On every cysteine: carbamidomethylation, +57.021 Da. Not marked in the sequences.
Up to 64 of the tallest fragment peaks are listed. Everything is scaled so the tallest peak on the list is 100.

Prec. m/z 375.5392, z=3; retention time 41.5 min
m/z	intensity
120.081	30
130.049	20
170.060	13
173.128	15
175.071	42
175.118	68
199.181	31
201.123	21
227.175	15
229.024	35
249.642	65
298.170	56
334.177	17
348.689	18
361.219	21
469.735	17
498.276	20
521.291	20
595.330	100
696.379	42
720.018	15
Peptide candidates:
1. DSLITPHVSR [0.99]
Mods: none
Theoretical neutral mass: 1123.5986 Da
Mass error: -2.5 ppm
Bond coverage: 5 of 9
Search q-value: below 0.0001
Peak labels: {"y1": 175.118, "y3": 361.219, "y4": 498.276, "y4++": 249.642, "y5": 595.330, "y5++": 298.170, "y6": 696.379, "y6++": 348.689, "a2": 175.071, "SL-CO internal": 173.128, "LI-CO internal": 199.181, "SL internal": 201.123, "LI internal": 227.175}

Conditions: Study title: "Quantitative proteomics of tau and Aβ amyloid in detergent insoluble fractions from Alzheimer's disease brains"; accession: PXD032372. Material from Homo sapiens was analysed. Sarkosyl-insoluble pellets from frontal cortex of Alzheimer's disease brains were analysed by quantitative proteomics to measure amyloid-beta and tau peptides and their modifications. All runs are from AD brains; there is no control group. 1% sarkosyl extraction of frontal cortex, 100,000g pellet, trypsin or Lys-N digestion, stable isotope labelled standards, label-free LC-MS/MS on Orbitrap. Sample conditions: material: frontal cortex; clinical group: Alzheimer's disease. Protease: trypsin. The fragmentation method was HCD, and the measurements were made on Orbitrap Eclipse.